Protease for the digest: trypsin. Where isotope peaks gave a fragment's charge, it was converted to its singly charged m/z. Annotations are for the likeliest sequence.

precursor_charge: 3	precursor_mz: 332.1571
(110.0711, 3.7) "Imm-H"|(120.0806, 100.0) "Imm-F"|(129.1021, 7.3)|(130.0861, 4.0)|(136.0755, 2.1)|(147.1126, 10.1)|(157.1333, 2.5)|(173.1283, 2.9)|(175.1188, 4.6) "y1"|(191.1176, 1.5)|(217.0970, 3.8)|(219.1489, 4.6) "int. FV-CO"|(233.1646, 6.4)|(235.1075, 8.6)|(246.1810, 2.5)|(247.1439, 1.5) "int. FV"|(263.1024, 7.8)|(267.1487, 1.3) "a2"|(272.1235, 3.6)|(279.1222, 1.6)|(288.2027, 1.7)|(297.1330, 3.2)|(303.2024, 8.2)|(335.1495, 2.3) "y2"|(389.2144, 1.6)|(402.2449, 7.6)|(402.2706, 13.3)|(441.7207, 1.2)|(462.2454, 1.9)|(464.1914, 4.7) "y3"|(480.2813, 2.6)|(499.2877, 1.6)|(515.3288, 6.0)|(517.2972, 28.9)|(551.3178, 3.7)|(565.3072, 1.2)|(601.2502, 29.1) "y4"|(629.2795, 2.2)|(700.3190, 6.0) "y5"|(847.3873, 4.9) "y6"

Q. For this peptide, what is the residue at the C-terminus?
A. R, arginine.

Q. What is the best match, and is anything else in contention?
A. FFVHEC[+57.0215]R
Certainty: 99%